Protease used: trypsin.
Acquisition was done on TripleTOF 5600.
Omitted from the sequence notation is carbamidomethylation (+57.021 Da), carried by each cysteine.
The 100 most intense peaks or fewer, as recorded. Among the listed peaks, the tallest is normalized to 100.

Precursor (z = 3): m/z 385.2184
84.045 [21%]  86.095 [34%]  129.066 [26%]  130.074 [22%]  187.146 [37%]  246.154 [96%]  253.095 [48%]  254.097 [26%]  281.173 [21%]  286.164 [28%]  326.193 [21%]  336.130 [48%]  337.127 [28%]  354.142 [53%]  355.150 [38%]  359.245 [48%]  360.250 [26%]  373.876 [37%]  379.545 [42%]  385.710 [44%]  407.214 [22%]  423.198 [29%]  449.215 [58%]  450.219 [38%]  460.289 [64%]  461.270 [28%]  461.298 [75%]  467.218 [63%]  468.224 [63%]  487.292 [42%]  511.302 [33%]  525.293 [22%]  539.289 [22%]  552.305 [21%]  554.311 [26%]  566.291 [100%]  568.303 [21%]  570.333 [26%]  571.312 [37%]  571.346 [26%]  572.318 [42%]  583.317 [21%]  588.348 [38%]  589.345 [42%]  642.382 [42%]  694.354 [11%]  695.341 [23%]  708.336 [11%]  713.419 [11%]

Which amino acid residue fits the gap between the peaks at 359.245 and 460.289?
Measured gap 101.044 versus residue mass 101.048: a match to threonine (T).

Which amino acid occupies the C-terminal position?
Arginine, i.e. R.

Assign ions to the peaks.
566.29: b5, 246.15: y2, 460.29: y4, 467.22: b4, 449.22: b4-H2O, 354.14: b3, 253.10: b2, 336.13: b3-H2O, 359.25: y3, 379.55: precursor-NH3³⁺, 588.35: y5, 571.31: y5-NH3, 86.10: immonium L/I, 511.30: y9-NH3²⁺, 286.16: y5-NH3²⁺, 360.25: y3+i, 570.33: y5-H2O, 84.05: immonium Q-NH3, 694.35: b6

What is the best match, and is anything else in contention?
1. DHTLVQTIAR | 90%